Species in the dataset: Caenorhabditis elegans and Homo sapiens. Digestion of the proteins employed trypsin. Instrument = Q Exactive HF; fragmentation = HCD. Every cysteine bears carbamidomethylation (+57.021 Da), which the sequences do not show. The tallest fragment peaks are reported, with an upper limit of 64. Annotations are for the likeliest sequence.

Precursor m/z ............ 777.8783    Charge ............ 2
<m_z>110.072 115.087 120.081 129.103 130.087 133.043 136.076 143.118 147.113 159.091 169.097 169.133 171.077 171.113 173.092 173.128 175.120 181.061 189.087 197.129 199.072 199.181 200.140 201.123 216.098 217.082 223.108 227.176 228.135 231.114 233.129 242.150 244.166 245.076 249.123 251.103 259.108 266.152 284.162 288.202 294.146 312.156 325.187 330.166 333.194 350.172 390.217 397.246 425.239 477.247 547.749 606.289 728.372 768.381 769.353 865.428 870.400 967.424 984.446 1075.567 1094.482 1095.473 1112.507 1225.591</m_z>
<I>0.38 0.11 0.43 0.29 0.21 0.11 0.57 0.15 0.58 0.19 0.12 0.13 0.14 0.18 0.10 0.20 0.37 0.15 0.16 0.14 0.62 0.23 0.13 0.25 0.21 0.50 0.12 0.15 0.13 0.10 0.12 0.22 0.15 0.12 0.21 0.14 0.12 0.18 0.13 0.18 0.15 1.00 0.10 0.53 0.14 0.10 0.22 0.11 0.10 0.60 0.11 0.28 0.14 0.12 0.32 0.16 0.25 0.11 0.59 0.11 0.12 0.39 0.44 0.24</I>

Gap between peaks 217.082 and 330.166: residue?
The spacing comes out at 113.084. That corresponds to leucine or isoleucine (L/I), residue mass 113.084.

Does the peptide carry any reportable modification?
No reportable modification.

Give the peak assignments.
147.113 is y1 +K, 333.194 is y2 +W, 390.217 is y3 +G, 477.247 is y4 +S, 606.289 is y5 +E, 769.353 is y6 +Y, 870.400 is y7 +T, 984.446 is y8 +N, 1112.507 is y9 +Q, 1225.591 is y10 +L, 217.082 is b2 +ES, 330.166 is b3 +L, 129.103 is y1-H2O, 130.087 is y1-NH3, 967.424 is y8-NH3, 1095.473 is y9-NH3, 547.749 is y9-H2O^2+, 199.072 is b2-H2O, 312.156 is b3-H2O, 425.239 is b4-H2O, 189.087 is a2, 173.128 is int SL-CO, 199.181 is int LL-CO, 201.123 is int SL, 216.098 is int NT, 227.176 is int LL, 242.150 is int LQ, 136.076 is Imm-Y, 159.091 is Imm-W

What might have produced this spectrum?
ESLLQNTYESGWK
Estimated confidence: almost certain, 99%